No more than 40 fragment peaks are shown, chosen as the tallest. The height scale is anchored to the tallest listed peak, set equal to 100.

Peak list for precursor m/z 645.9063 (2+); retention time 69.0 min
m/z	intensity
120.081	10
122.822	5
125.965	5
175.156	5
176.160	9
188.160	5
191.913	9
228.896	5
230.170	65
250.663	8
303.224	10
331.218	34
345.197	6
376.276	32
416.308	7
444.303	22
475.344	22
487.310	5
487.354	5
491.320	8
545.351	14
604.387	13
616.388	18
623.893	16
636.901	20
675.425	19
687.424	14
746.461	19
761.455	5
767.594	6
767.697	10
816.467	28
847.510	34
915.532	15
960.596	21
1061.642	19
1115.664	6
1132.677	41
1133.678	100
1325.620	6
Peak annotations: cleaved tag at 230.17 | a1 at 303.22 | b1 at 331.22 | y1 at 376.28 | a2 at 416.31 | b2 at 444.30 | y2 at 475.34 | b3 at 545.35 | y3 at 604.39 | b4 at 616.39 | precursor-H2O++ at 636.90 | y4 at 675.43 | b5 at 687.42 | y5 at 746.46 | b6 at 816.47 | y6 at 847.51 | b7 at 915.53 | y7 at 960.60
Hits:
1. [TMT6plex]-TITAAEVK[TMT6plex]: 99%
Mods: a TMT 6/10/11-plex tag on the N-terminus and a TMT 6/10/11-plex tag on K8
Molecular formula: C52[13C]8H105N11[15N]2O17
Share of listed intensity explained: 58%
Cleavages seen: 7 of 7
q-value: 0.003
Termini: one end was not made by the enzyme
Stretches of unproven order: none

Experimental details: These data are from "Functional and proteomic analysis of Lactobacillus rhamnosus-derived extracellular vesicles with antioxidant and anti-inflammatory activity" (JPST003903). Sample species: Lacticaseibacillus rhamnosus. Sample details: strain: BS-Pro-8 (KCTC 15876BP); material: bacterial vesicles (extracellular vesicles and cell-derived vesicles, pooled); method: TMT 6-plex, nano-LC C18, Orbitrap Exploris 480; tmt channels: extracellular vesicles and cell-derived vesicles. Proteolysis: trypsin. How were the ions fragmented? By HCD.